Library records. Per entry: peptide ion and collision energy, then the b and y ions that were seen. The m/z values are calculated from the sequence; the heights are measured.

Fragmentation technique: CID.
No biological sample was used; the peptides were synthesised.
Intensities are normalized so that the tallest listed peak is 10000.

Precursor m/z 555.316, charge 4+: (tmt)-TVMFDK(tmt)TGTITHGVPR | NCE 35
mz 175.119 RelativeIntensity 300 ann y1
mz 260.489 RelativeIntensity 100 ann y7(3+)
mz 272.172 RelativeIntensity 700 ann y2
mz 283.164 RelativeIntensity 5000 ann y5(2+)
mz 294.171 RelativeIntensity 400 ann y8(3+)
mz 331.218 RelativeIntensity 300 ann b1
mz 333.688 RelativeIntensity 2200 ann y6(2+)
mz 371.240 RelativeIntensity 700 ann y3
mz 390.230 RelativeIntensity 800 ann y7(2+)
mz 428.262 RelativeIntensity 10000 ann y4
mz 430.286 RelativeIntensity 1500 ann b2
mz 440.754 RelativeIntensity 200 ann y8(2+)
mz 465.947 RelativeIntensity 5200 ann y11(3+)
mz 469.264 RelativeIntensity 600 ann y9(2+)
mz 504.289 RelativeIntensity 600 ann y12(3+)
mz 519.788 RelativeIntensity 400 ann y10(2+)
mz 561.327 RelativeIntensity 1100 ann b3
mz 565.320 RelativeIntensity 5298 ann y5
mz 590.844 RelativeIntensity 3799 ann b6(2+)
mz 597.667 RelativeIntensity 2700 ann b12(3+)
mz 616.674 RelativeIntensity 700 ann b13(3+)
mz 641.367 RelativeIntensity 1000 ann b7(2+)
mz 649.697 RelativeIntensity 300 ann b14(3+)
mz 666.368 RelativeIntensity 3601 ann y6
mz 669.878 RelativeIntensity 2600 ann b8(2+)
mz 682.048 RelativeIntensity 800 ann b15(3+)
mz 698.417 RelativeIntensity 1200 ann y11(2+)
mz 708.395 RelativeIntensity 300 ann b4
mz 720.402 RelativeIntensity 6602 ann b9(2+)
mz 755.931 RelativeIntensity 900 ann y12(2+)
mz 776.944 RelativeIntensity 1400 ann b10(2+)
mz 779.452 RelativeIntensity 600 ann y7
mz 823.422 RelativeIntensity 1500 ann b5
mz 827.468 RelativeIntensity 6499 ann b11(2+)
mz 880.500 RelativeIntensity 200 ann y8
mz 895.997 RelativeIntensity 200 ann b12(2+)
mz 937.521 RelativeIntensity 200 ann y9

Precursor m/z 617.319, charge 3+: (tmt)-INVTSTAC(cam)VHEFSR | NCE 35
mz 175.119 RelativeIntensity 244 ann y1
mz 205.113 RelativeIntensity 122 ann y3(2+)
mz 262.151 RelativeIntensity 610 ann y2
mz 269.635 RelativeIntensity 122 ann y4(2+)
mz 338.164 RelativeIntensity 2805 ann y5(2+)
mz 343.254 RelativeIntensity 1342 ann b1
mz 387.698 RelativeIntensity 1708 ann y6(2+)
mz 409.219 RelativeIntensity 3660 ann y3
mz 457.297 RelativeIntensity 2195 ann b2
mz 467.714 RelativeIntensity 3049 ann y7(2+)
mz 503.232 RelativeIntensity 2805 ann y8(2+)
mz 538.262 RelativeIntensity 5977 ann y4
mz 553.756 RelativeIntensity 1708 ann y9(2+)
mz 556.366 RelativeIntensity 3538 ann b3
mz 597.272 RelativeIntensity 2195 ann y10(2+)
mz 647.796 RelativeIntensity 1097 ann y11(2+)
mz 656.848 RelativeIntensity 3293 ann b10(2+)
mz 657.413 RelativeIntensity 3901 ann b4
mz 675.321 RelativeIntensity 10000 ann y5
mz 697.330 RelativeIntensity 1342 ann y12(2+)
mz 721.369 RelativeIntensity 3901 ann b11(2+)
mz 744.445 RelativeIntensity 2805 ann b5
mz 754.352 RelativeIntensity 854 ann y13(2+)
mz 774.389 RelativeIntensity 4878 ann y6
mz 794.903 RelativeIntensity 1586 ann b12(2+)
mz 838.419 RelativeIntensity 3660 ann b13(2+)
mz 845.493 RelativeIntensity 3779 ann b6
mz 916.530 RelativeIntensity 4268 ann b7
mz 934.420 RelativeIntensity 4878 ann y7
mz 1005.457 RelativeIntensity 1830 ann y8
mz 1076.561 RelativeIntensity 2927 ann b8
mz 1106.505 RelativeIntensity 610 ann y9
mz 1175.629 RelativeIntensity 2195 ann b9
mz 1193.537 RelativeIntensity 610 ann y10
mz 1294.584 RelativeIntensity 122 ann y11

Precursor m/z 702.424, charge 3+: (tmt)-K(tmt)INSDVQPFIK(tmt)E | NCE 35
mz 350.760 RelativeIntensity 100 ann b2(2+)
mz 407.781 RelativeIntensity 200 ann b3(2+)
mz 431.765 RelativeIntensity 800 ann y5(2+)
mz 451.297 RelativeIntensity 200 ann b4(2+)
mz 505.318 RelativeIntensity 1300 ann y2
mz 508.811 RelativeIntensity 7998 ann b5(2+)
mz 558.345 RelativeIntensity 2500 ann b6(2+)
mz 587.428 RelativeIntensity 200 ann b1
mz 618.402 RelativeIntensity 1100 ann y3
mz 622.374 RelativeIntensity 10000 ann b7(2+)
mz 670.901 RelativeIntensity 500 ann b8(2+)
mz 744.435 RelativeIntensity 800 ann b9(2+)
mz 765.471 RelativeIntensity 700 ann y4
mz 800.977 RelativeIntensity 500 ann b10(2+)
mz 862.524 RelativeIntensity 6201 ann y5
mz 901.587 RelativeIntensity 100 ann b4
mz 990.582 RelativeIntensity 300 ann y6
mz 1016.614 RelativeIntensity 500 ann b5
mz 1089.651 RelativeIntensity 900 ann y7
mz 1115.682 RelativeIntensity 700 ann b6
mz 1243.741 RelativeIntensity 800 ann b7

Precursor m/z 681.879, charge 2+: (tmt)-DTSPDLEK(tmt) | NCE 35
mz 345.197 RelativeIntensity 3301 ann b1
mz 376.276 RelativeIntensity 2900 ann y1
mz 415.745 RelativeIntensity 100 ann y5(2+)
mz 446.245 RelativeIntensity 1200 ann b2
mz 505.318 RelativeIntensity 1600 ann y2
mz 533.277 RelativeIntensity 2700 ann b3
mz 618.402 RelativeIntensity 10000 ann y3
mz 630.330 RelativeIntensity 200 ann b4
mz 733.429 RelativeIntensity 500 ann y4
mz 745.357 RelativeIntensity 9102 ann b5
mz 830.482 RelativeIntensity 4099 ann y5
mz 858.441 RelativeIntensity 800 ann b6
mz 917.514 RelativeIntensity 1500 ann y6
mz 987.483 RelativeIntensity 1899 ann b7
mz 1018.562 RelativeIntensity 3501 ann y7

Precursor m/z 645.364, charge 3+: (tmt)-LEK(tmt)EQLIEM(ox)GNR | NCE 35
mz 343.254 RelativeIntensity 900 ann b1
mz 346.183 RelativeIntensity 400 ann y3
mz 415.281 RelativeIntensity 700 ann b3(2+)
mz 472.297 RelativeIntensity 1200 ann b2
mz 479.802 RelativeIntensity 3701 ann b4(2+)
mz 488.748 RelativeIntensity 200 ann y8(2+)
mz 493.219 RelativeIntensity 1700 ann y4
mz 543.832 RelativeIntensity 3401 ann b5(2+)
mz 600.374 RelativeIntensity 8101 ann b6(2+)
mz 622.261 RelativeIntensity 800 ann y5
mz 656.916 RelativeIntensity 3501 ann b7(2+)
mz 721.437 RelativeIntensity 10000 ann b8(2+)
mz 731.898 RelativeIntensity 1300 ann y10(2+)
mz 735.345 RelativeIntensity 1100 ann y6
mz 794.955 RelativeIntensity 700 ann b9(2+)
mz 796.419 RelativeIntensity 1200 ann y11(2+)
mz 823.465 RelativeIntensity 400 ann b10(2+)
mz 848.429 RelativeIntensity 2400 ann y7
mz 880.487 RelativeIntensity 2300 ann b11(2+)
mz 958.597 RelativeIntensity 200 ann b4
mz 976.488 RelativeIntensity 400 ann y8
mz 1105.531 RelativeIntensity 100 ann y9
mz 1199.740 RelativeIntensity 100 ann b6

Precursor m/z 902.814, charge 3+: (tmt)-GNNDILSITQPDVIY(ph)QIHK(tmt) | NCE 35
mz 313.713 RelativeIntensity 400 ann y3(2+)
mz 376.276 RelativeIntensity 3401 ann y1
mz 377.742 RelativeIntensity 600 ann y4(2+)
mz 401.235 RelativeIntensity 100 ann b2
mz 499.257 RelativeIntensity 1100 ann y5(2+)
mz 513.335 RelativeIntensity 5601 ann y2
mz 515.278 RelativeIntensity 500 ann b3
mz 555.799 RelativeIntensity 1500 ann y6(2+)
mz 605.333 RelativeIntensity 3000 ann y7(2+)
mz 626.419 RelativeIntensity 2200 ann y3
mz 630.304 RelativeIntensity 4800 ann b4
mz 662.847 RelativeIntensity 800 ann y8(2+)
mz 711.373 RelativeIntensity 10000 ann y9(2+)
mz 743.389 RelativeIntensity 4199 ann b5
mz 754.477 RelativeIntensity 1801 ann y4
mz 775.402 RelativeIntensity 200 ann y10(2+)
mz 825.926 RelativeIntensity 2500 ann y11(2+)
mz 856.473 RelativeIntensity 5801 ann b6
mz 882.468 RelativeIntensity 2100 ann y12(2+)
mz 925.984 RelativeIntensity 4299 ann y13(2+)
mz 943.505 RelativeIntensity 3201 ann b7
mz 982.526 RelativeIntensity 500 ann y14(2+)
mz 997.507 RelativeIntensity 3601 ann y5
mz 1039.068 RelativeIntensity 2600 ann y15(2+)
mz 1056.589 RelativeIntensity 3401 ann b8
mz 1096.582 RelativeIntensity 200 ann y16(2+)
mz 1110.591 RelativeIntensity 2400 ann y6
mz 1153.603 RelativeIntensity 200 ann y17(2+)
mz 1157.636 RelativeIntensity 3601 ann b9
mz 1166.083 RelativeIntensity 1500 ann b18(2+)
mz 1209.659 RelativeIntensity 700 ann y7
mz 1210.625 RelativeIntensity 600 ann y18(2+)
mz 1285.695 RelativeIntensity 8901 ann b10
mz 1324.686 RelativeIntensity 1200 ann y8
mz 1421.739 RelativeIntensity 6802 ann y9
mz 1497.775 RelativeIntensity 800 ann b12
mz 1596.843 RelativeIntensity 800 ann b13
mz 1650.845 RelativeIntensity 500 ann y11
mz 1709.927 RelativeIntensity 300 ann b14

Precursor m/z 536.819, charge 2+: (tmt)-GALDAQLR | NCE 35
mz 175.119 RelativeIntensity 500 ann y1
mz 287.192 RelativeIntensity 200 ann b1
mz 288.203 RelativeIntensity 100 ann y2
mz 358.229 RelativeIntensity 400 ann b2
mz 471.313 RelativeIntensity 700 ann b3
mz 487.299 RelativeIntensity 10000 ann y4
mz 586.340 RelativeIntensity 9702 ann b4
mz 602.326 RelativeIntensity 300 ann y5
mz 657.377 RelativeIntensity 600 ann b5
mz 715.410 RelativeIntensity 200 ann y6
mz 785.435 RelativeIntensity 1899 ann b6
mz 786.447 RelativeIntensity 700 ann y7
mz 898.520 RelativeIntensity 900 ann b7

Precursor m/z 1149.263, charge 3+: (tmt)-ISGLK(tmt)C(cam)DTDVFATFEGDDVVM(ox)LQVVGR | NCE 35
mz 430.277 RelativeIntensity 1053 ann y4
mz 558.336 RelativeIntensity 526 ann y5
mz 616.857 RelativeIntensity 5791 ann b7(2+)
mz 671.420 RelativeIntensity 1053 ann y6
mz 724.895 RelativeIntensity 10000 ann b9(2+)
mz 774.429 RelativeIntensity 4211 ann b10(2+)
mz 818.455 RelativeIntensity 1578 ann y7
mz 847.963 RelativeIntensity 5791 ann b11(2+)
mz 883.482 RelativeIntensity 6841 ann b12(2+)
mz 917.524 RelativeIntensity 1578 ann y8
mz 934.005 RelativeIntensity 3684 ann b13(2+)
mz 999.504 RelativeIntensity 1578 ann y18(2+)
mz 1007.540 RelativeIntensity 2632 ann b14(2+)
mz 1016.592 RelativeIntensity 1578 ann y9
mz 1072.061 RelativeIntensity 7368 ann b15(2+)
mz 1100.572 RelativeIntensity 3157 ann b16(2+)
mz 1107.541 RelativeIntensity 3157 ann y20(2+)
mz 1117.680 RelativeIntensity 8423 ann b6
mz 1131.619 RelativeIntensity 4211 ann y10
mz 1158.085 RelativeIntensity 2106 ann b17(2+)
mz 1215.599 RelativeIntensity 4736 ann b18(2+)
mz 1232.707 RelativeIntensity 526 ann b7
mz 1246.646 RelativeIntensity 1053 ann y11
mz 1265.133 RelativeIntensity 3684 ann b19(2+)
mz 1303.667 RelativeIntensity 3157 ann y12
mz 1314.667 RelativeIntensity 3684 ann b20(2+)
mz 1388.185 RelativeIntensity 2106 ann b21(2+)
mz 1432.710 RelativeIntensity 2106 ann y13
mz 1444.727 RelativeIntensity 1578 ann b22(2+)
mz 1448.782 RelativeIntensity 1053 ann b9
mz 1508.756 RelativeIntensity 2632 ann y25(2+)
mz 1547.850 RelativeIntensity 1053 ann b10
mz 1552.267 RelativeIntensity 1053 ann y26(2+)
mz 1558.290 RelativeIntensity 1578 ann b24(2+)
mz 1579.778 RelativeIntensity 1578 ann y14
mz 1607.824 RelativeIntensity 2632 ann b25(2+)
mz 1636.335 RelativeIntensity 1053 ann b26(2+)
mz 1680.826 RelativeIntensity 1578 ann y15
mz 1751.863 RelativeIntensity 1053 ann y16
mz 1765.956 RelativeIntensity 526 ann b12
mz 1898.932 RelativeIntensity 526 ann y17
mz 1998.000 RelativeIntensity 1053 ann y18

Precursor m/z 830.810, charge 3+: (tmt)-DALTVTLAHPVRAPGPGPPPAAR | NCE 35
mz 345.197 RelativeIntensity 3601 ann b1
mz 414.246 RelativeIntensity 200 ann y4
mz 416.234 RelativeIntensity 1801 ann b2
mz 458.754 RelativeIntensity 400 ann y10(2+)
mz 494.272 RelativeIntensity 400 ann y11(2+)
mz 511.299 RelativeIntensity 200 ann y5
mz 529.318 RelativeIntensity 1600 ann b3
mz 572.323 RelativeIntensity 600 ann y12(2+)
mz 576.335 RelativeIntensity 1600 ann b9(2+)
mz 608.352 RelativeIntensity 1000 ann y6
mz 621.857 RelativeIntensity 200 ann y13(2+)
mz 624.861 RelativeIntensity 400 ann b10(2+)
mz 630.366 RelativeIntensity 2000 ann b4
mz 665.373 RelativeIntensity 400 ann y7
mz 670.383 RelativeIntensity 3601 ann y14(2+)
mz 674.395 RelativeIntensity 800 ann b11(2+)
mz 729.434 RelativeIntensity 2400 ann b5
mz 738.913 RelativeIntensity 3000 ann y15(2+)
mz 752.446 RelativeIntensity 4199 ann b12(2+)
mz 762.426 RelativeIntensity 1400 ann y8
mz 774.431 RelativeIntensity 3401 ann y16(2+)
mz 787.964 RelativeIntensity 3401 ann b13(2+)
mz 819.447 RelativeIntensity 3000 ann y9
mz 836.491 RelativeIntensity 400 ann b14(2+)
mz 865.002 RelativeIntensity 1000 ann b15(2+)
mz 881.497 RelativeIntensity 3201 ann y18(2+)
mz 913.528 RelativeIntensity 400 ann b16(2+)
mz 916.500 RelativeIntensity 4800 ann y10
mz 931.031 RelativeIntensity 2400 ann y19(2+)
mz 942.039 RelativeIntensity 1400 ann b17(2+)
mz 943.566 RelativeIntensity 1801 ann b7
mz 981.555 RelativeIntensity 6201 ann y20(2+)
mz 987.537 RelativeIntensity 2600 ann y11
mz 990.565 RelativeIntensity 600 ann b18(2+)
mz 1014.603 RelativeIntensity 4399 ann b8
mz 1038.097 RelativeIntensity 2400 ann y21(2+)
mz 1039.091 RelativeIntensity 3000 ann b19(2+)
mz 1073.616 RelativeIntensity 10000 ann y22(2+)
mz 1123.136 RelativeIntensity 2200 ann b21(2+)
mz 1143.638 RelativeIntensity 400 ann y12
mz 1151.662 RelativeIntensity 1400 ann b9
mz 1158.655 RelativeIntensity 5801 ann b22(2+)
mz 1347.783 RelativeIntensity 400 ann b11
mz 1503.885 RelativeIntensity 600 ann b12